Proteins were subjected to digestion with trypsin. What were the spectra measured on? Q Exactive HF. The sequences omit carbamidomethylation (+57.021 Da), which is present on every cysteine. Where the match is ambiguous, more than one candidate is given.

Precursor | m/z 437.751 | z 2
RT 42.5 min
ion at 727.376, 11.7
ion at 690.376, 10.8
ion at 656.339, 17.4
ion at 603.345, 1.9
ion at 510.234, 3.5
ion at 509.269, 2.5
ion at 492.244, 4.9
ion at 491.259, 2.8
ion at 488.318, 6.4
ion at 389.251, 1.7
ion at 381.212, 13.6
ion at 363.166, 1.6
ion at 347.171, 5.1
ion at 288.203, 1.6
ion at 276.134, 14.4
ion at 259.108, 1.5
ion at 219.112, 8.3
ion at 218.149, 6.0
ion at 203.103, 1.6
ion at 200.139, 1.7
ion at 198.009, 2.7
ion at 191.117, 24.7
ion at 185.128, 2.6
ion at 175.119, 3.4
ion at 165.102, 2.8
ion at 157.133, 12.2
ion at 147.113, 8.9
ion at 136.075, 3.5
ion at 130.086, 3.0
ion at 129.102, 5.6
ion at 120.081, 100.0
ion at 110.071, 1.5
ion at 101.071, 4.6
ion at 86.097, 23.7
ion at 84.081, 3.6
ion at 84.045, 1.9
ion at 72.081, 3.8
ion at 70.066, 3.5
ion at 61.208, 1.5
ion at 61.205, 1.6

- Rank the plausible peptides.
  ALSDVLTR (0.99)

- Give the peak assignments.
  72.08 imm V | 86.10 imm L/I | 157.13 a(2) | 175.12 y(1) | 185.13 b(2) | 389.25 y(3) | 488.32 y(4) | 603.35 y(5) | 690.38 y(6)
Another precursor seems to contribute: FAFQYAK, 2+, precursor 437.73. Ions: 147.11 y(1) | 218.15 y(2) | 219.11 b(2) | 381.21 y(3) | 509.27 y(4) | 656.34 y(5) | 727.38 y(6)